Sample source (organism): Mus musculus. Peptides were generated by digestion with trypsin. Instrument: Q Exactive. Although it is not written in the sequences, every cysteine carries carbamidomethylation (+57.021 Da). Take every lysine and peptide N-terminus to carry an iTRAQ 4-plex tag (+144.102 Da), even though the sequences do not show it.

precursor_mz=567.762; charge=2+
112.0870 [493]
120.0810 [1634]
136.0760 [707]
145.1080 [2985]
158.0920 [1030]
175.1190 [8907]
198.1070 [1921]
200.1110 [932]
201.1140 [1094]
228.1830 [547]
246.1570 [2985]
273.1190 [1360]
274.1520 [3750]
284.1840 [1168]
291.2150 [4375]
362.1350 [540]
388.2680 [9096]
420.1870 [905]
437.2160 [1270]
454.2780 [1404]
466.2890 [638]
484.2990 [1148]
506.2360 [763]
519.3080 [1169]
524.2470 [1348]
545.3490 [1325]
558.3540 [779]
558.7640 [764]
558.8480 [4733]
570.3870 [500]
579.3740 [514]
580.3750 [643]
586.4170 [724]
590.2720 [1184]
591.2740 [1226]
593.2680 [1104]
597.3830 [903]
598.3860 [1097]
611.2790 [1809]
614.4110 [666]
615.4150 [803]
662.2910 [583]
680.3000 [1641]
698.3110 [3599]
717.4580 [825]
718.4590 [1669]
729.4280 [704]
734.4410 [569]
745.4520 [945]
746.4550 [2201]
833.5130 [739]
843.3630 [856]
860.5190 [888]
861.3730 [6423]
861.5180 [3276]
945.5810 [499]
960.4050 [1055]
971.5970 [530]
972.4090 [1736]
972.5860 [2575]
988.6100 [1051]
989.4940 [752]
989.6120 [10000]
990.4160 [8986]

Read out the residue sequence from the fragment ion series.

The 2+ precursor ion, m/z 567.762, has neutral mass 1133.509 Da.

b series, N-terminal end first, starting from the mass of a proton (1.007):
b1 274.1520: +273.1447 = E with the terminal +144.10
b2 437.2160: +163.0640 = Y
b3 524.2470: +87.0310 = S
b4 611.2790: +87.0320 = S
b5 698.3110: +87.0320 = S
b7 960.4050: +262.0940 = a gap that may be D + F, or M + M (this step gives no order)
MH+ - H2O - last b ion: 156.10 = R

Putting the steps together: EYSSS[262.0940]R. This is not a full sequence.

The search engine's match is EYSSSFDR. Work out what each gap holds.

262.0940: FD, 262.095 by calculation
The whole peptide comes to 1133.511 Da, against 1133.509 measured.

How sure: 99%
Explained peaks: 112.0870 immonium R-NH3, 120.0810 immonium F, 136.0760 immonium Y, 145.1080 whole tag, 158.0920 y1-NH3, 175.1190 y1, 246.1570 a1, 273.1190 y2-NH3, 274.1520 b1, 420.1870 y3-NH3, 437.2160 b2, 506.2360 b3-H2O, 524.2470 b3, 593.2680 b4-H2O, 611.2790 b4, 680.3000 b5-H2O, 698.3110 b5, 843.3630 y7-H2O, 861.3730 y7, 960.4050 b7